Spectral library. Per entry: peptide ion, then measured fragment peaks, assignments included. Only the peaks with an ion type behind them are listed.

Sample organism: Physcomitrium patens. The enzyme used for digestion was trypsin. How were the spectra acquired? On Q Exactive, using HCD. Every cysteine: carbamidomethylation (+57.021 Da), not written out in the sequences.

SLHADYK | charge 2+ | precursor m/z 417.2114
(110.072,61%) "immonium H"
(129.102,100%) "y1-H2O"
(130.087,52%) "y1-NH3"
(147.113,55%) "y1"
(173.128,55%) "a2"
(310.176,88%) "y2"
(317.154,40%) "y5 2+"
(324.131,93%) "internal-HAD"
(338.181,28%) "b3"
(496.237,27%) "y4"
(524.245,48%) "b5"
(633.304,26%) "y5"
Chance of being right: 98%

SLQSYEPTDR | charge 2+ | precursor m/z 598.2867
(101.071,52%) "immonium Q"
(136.076,31%) "immonium Y"
(173.129,100%) "a2"
(175.119,38%) "y1"
(201.123,35%) "b2"
(488.244,77%) "y4"
(617.286,27%) "y5"
(780.349,28%) "y6"
(867.384,81%) "y7"
(995.436,20%) "y8"
Chance of being right: 99%

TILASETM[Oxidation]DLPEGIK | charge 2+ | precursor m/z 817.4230
(129.102,6%) "y1-H2O"
(147.112,9%) "y1"
(157.133,8%) "internal-LA-CO"
(171.112,5%) "internal-GI"
(185.128,8%) "internal-LA"
(187.144,100%) "a2"
(215.139,82%) "b2"
(317.219,12%) "y3"
(328.224,30%) "b3"
(399.263,6%) "b4"
(510.255,11%) "y9 2+"
(543.312,44%) "y5"
(656.400,20%) "y6"
(771.426,9%) "y7"
(918.453,6%) "y8"
(1019.506,19%) "y9"
(1148.541,11%) "y10"
(1171.575,8%) "y11-CH4SO"
(1235.563,17%) "y11"
(1306.604,19%) "y12"
(1419.699,7%) "y13"
Chance of being right: 99%

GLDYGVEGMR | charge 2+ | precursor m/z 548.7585
(136.076,37%) "immonium Y"
(143.118,100%) "a2"
(171.113,53%) "b2"
(175.118,18%) "y1"
(286.137,43%) "b3"
(363.180,17%) "y3"
(492.218,23%) "y4"
(591.294,14%) "y5"
(648.313,90%) "y6"
(811.371,37%) "y7"
(926.404,45%) "y8"
Chance of being right: 99%